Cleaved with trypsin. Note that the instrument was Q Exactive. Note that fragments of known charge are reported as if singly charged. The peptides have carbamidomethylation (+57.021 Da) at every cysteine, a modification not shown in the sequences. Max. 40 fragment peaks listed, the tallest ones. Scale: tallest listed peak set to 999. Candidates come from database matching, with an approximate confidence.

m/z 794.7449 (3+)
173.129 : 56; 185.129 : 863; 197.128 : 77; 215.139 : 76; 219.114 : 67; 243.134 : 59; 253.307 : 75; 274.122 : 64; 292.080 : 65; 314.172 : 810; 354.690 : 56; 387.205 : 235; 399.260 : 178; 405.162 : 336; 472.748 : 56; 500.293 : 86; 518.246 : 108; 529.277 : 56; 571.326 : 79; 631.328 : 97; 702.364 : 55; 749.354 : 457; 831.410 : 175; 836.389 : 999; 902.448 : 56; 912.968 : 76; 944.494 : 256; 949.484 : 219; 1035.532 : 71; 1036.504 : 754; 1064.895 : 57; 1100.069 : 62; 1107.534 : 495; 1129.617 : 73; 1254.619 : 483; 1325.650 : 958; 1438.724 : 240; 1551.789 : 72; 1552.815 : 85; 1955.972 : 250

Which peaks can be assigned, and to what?
y5 at 529.277 | y7 at 749.354 | y8 at 836.389 | y9 at 949.484 | y10 at 1036.504 | y11 at 1107.534 | y12 at 1254.619 | y13 at 1325.650 | y14 at 1438.724 | y15 at 1551.789 | y17^2 at 912.968 | y18 at 1955.972 | b2 at 185.129 | b3 at 314.172 | b7 at 831.410 | b8 at 944.494 | internal-EI-CO at 215.139 | internal-AF at 219.114 | internal-EI at 243.134 | internal-CL at 274.122 | internal-MC at 292.080 | internal-CLL at 387.205 | internal-IMC at 405.162 | internal-CLLI at 500.293 | internal-IMCL at 518.246

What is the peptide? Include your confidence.
IAEIMCLLIAFASLSGYTGSHK
Certainty: 0.99

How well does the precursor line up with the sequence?
By calculation the m/z is 794.7447, which means an error of +0.2 ppm.